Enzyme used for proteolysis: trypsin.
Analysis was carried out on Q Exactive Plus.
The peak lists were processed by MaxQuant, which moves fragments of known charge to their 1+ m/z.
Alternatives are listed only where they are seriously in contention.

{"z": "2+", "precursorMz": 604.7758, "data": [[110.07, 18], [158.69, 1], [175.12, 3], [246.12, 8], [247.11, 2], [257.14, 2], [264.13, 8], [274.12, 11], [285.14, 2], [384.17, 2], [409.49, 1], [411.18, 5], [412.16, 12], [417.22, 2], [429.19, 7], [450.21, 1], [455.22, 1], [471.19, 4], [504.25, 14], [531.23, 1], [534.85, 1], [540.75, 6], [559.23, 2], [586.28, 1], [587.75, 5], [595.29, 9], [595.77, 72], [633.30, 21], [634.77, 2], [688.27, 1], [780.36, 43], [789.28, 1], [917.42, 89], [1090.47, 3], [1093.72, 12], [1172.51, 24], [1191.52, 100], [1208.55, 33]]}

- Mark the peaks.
  110.07: imm. H; 175.12: y1; 257.14: int HF-CO; 264.13: a2; 274.12: b2-H2O; 285.14: int HF; 411.18: b3-H2O; 412.16: b3-NH3; 417.22: y3; 429.19: b3; 450.21: y7-H2O++; 504.25: y4; 540.75: y8++; 559.23: b4-NH3; 595.77: prec-H2O++; 633.30: y5; 688.27: b5-NH3; 780.36: y6; 917.42: y7; 1208.55: prec

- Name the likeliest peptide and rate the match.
  QYHFESNQR
Probability correct: 99%

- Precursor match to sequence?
  The theoretical m/z is 604.7758, which gives an error of 0.0 ppm.

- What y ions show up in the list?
  y1, y3, y4, y5, y6, y7 and y8.

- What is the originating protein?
  Peroxisomal biogenesis factor 3 (PEX3, P56589), residues 55 to 63.

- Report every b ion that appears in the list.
  b3.